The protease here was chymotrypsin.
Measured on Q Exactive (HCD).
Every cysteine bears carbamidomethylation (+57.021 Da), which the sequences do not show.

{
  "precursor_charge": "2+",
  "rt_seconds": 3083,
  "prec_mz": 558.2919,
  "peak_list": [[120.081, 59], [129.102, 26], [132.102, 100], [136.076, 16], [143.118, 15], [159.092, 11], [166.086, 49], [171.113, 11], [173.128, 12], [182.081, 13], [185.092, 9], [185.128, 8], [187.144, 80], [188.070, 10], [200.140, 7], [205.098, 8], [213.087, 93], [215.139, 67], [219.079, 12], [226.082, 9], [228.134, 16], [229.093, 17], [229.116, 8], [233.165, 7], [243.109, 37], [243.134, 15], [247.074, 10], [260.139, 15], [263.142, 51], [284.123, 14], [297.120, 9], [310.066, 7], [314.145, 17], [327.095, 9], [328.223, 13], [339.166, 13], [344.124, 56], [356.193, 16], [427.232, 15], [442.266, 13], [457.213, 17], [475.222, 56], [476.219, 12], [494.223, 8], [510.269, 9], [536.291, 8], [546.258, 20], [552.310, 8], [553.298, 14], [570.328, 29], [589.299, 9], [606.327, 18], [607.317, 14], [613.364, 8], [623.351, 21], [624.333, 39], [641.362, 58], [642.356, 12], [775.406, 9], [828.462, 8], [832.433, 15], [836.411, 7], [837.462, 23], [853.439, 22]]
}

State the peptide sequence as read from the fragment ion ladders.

Precursor (2+) at m/z 558.2919: neutral mass 1114.569 Da.

y ions: C-terminus first, starting mass water plus a proton (19.018):
y1 132.102: +113.084 = L/I
y2 263.142: +131.040 = M
y4 475.222: +212.080 = possibly D + P (order not shown)
y5 546.258: +71.036 = A
Step from the final y ion to the whole peptide (MH+): 569.32 = a gap of unknown composition

The b series goes from the N-terminus, and its starting value is a proton (1.007):
b2 215.139: +214.132 = possibly L/I + T (order not shown)
b3 328.223: +113.084 = L/I
b4 442.266: +114.043 = N
b5 570.328: +128.062 = Q
b6 641.362: +71.034 = A
b8 853.439: +212.077 = possibly D + P (order not shown)
Last b -> MH+ - H2O (whole peptide): 244.13 = possibly F + P, or L/I + M (order not shown)

Partial sequence: <214.132>LNQA<212.077>ML. Leu and Ile weigh the same, so both are written L.

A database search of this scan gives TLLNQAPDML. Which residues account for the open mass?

TL weighs 214.132, for the gap of 214.132.
PD weighs 212.080, for the gap of 212.077.
Its calculated mass is 1114.569 Da, and the precursor gives 1114.569.

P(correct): 0.99
Fragment assignments: 132.102 -> y1 | 185.092 -> int(PD-CO) | 187.144 -> a2 | 200.140 -> int(LN-CO) | 213.087 -> int(PD) | 215.139 -> b2 | 219.079 -> int(DM-CO) | 228.134 -> int(LN) | 243.109 -> int(NQ) | 247.074 -> int(DM) | 263.142 -> y2 | 284.123 -> int(APD) | 314.145 -> int(NQA) | 328.223 -> b3 | 356.193 -> int(LNQ) | 427.232 -> int(LNQA) | 442.266 -> b4 | 457.213 -> y4-H2O | 475.222 -> y4 | 546.258 -> y5 | 552.310 -> b5-H2O | 553.298 -> b5-NH3 | 570.328 -> b5 | 613.364 -> a6 | 623.351 -> b6-H2O | 624.333 -> b6-NH3 | 641.362 -> b6 | 836.411 -> b8-NH3 | 853.439 -> b8